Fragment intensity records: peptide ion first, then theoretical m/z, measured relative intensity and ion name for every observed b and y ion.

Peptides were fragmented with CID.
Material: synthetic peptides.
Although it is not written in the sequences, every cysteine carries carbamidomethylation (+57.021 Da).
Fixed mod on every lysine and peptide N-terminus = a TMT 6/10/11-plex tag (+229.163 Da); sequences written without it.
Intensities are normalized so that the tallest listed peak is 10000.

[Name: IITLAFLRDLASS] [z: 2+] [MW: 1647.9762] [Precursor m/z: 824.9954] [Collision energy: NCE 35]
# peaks
343.254 -> I=700 b1
456.338 -> I=400 b2
557.386 -> I=500 b3
579.384 -> I=1200 b8^2
636.898 -> I=10000 b9^2
648.331 -> I=200 y6
653.872 -> I=100 y12^2
670.470 -> I=500 b4
693.440 -> I=400 b10^2
728.958 -> I=500 b11^2
741.507 -> I=1000 b5
761.415 -> I=300 y7
772.474 -> I=1400 b12^2
888.576 -> I=700 b6
908.484 -> I=500 y8
979.521 -> I=600 y9
1001.660 -> I=300 b7
1092.605 -> I=300 y10
1157.761 -> I=100 b8
1193.652 -> I=800 y11
1306.737 -> I=1100 y12

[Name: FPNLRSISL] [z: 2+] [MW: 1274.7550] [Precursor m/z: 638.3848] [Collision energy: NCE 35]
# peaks
219.134 -> I=200 y2
377.239 -> I=3201 b1
429.263 -> I=1700 b5^2
450.269 -> I=200 y8^2
472.779 -> I=1000 b6^2
474.291 -> I=100 b2
529.321 -> I=1100 b7^2
572.837 -> I=1700 b8^2
575.351 -> I=200 y5
588.334 -> I=1000 b3
688.435 -> I=300 y6
701.418 -> I=900 b4
802.478 -> I=200 y7
899.531 -> I=10000 y8
1057.636 -> I=200 b7

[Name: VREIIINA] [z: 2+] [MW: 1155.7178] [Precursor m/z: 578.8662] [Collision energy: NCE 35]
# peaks
204.098 -> I=400 y2
317.182 -> I=200 y3
364.237 -> I=600 b4^2
420.779 -> I=1300 b5^2
477.321 -> I=1899 b6^2
485.340 -> I=400 b2
534.342 -> I=10000 b7^2
543.350 -> I=2800 y5
614.382 -> I=200 b3
727.466 -> I=400 b4
828.494 -> I=200 y7
840.550 -> I=1500 b5
953.635 -> I=1700 b6

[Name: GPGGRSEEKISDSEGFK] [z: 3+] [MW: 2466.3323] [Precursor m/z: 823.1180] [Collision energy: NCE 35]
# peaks
327.698 -> I=100 b5^2
376.276 -> I=1100 y1
435.735 -> I=200 b7^2
500.256 -> I=300 b8^2
523.344 -> I=300 y2
556.295 -> I=100 y8^2
580.366 -> I=1801 y3
654.388 -> I=200 b5
678.885 -> I=800 b9^2
709.408 -> I=500 y4
735.427 -> I=2000 b10^2
741.421 -> I=200 b6
778.943 -> I=900 b11^2
796.440 -> I=6401 y5
799.445 -> I=1000 y10^2
836.457 -> I=10000 b12^2
863.967 -> I=200 y11^2
870.463 -> I=700 b7
879.973 -> I=300 b13^2
907.483 -> I=600 y12^2
911.467 -> I=400 y6
944.494 -> I=1500 b14^2
973.005 -> I=500 b15^2
998.499 -> I=800 y7
999.506 -> I=1000 b8
1014.044 -> I=200 y14^2
1046.539 -> I=900 b16^2
1091.081 -> I=400 y16^2
1111.583 -> I=400 y8
1468.841 -> I=100 y9
1469.848 -> I=200 b10
1671.907 -> I=200 b12

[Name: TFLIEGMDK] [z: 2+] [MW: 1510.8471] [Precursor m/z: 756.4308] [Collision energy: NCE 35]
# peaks
331.218 -> I=1200 b1
340.186 -> I=200 y4^2
376.276 -> I=10000 y1
461.249 -> I=200 y6^2
478.286 -> I=1700 b2
491.303 -> I=1000 y2
517.791 -> I=100 y7^2
591.370 -> I=2300 b3
622.343 -> I=1500 y3
679.365 -> I=3899 y4
704.454 -> I=3000 b4
808.407 -> I=2000 y5
833.497 -> I=2300 b5
890.518 -> I=700 b6
921.491 -> I=1801 y6
1021.559 -> I=800 b7
1034.575 -> I=800 y7
1136.586 -> I=2900 b8
1181.644 -> I=800 y8

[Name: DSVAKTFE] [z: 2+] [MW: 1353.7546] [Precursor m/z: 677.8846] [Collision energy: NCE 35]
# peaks
345.197 -> I=3799 b1
432.229 -> I=2100 b2
480.300 -> I=5098 b5^2
531.298 -> I=10000 b3
602.335 -> I=1801 b4
604.358 -> I=8901 b7^2
753.434 -> I=2100 y4
824.472 -> I=3701 y5
923.540 -> I=1700 y6
959.593 -> I=300 b5
1010.572 -> I=5400 y7

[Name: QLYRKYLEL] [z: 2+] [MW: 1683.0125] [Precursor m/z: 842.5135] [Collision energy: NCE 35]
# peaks
358.229 -> I=500 b1
471.313 -> I=400 b2
537.292 -> I=300 y4
574.371 -> I=500 b5^2
607.361 -> I=200 y7^2
634.376 -> I=700 b3
655.903 -> I=2200 b6^2
663.903 -> I=600 y8^2
712.445 -> I=2400 b7^2
776.966 -> I=10000 b8^2
790.477 -> I=500 b4
894.550 -> I=500 y5
1050.651 -> I=200 y6
1213.714 -> I=300 y7
1310.798 -> I=100 b6
1326.798 -> I=200 y8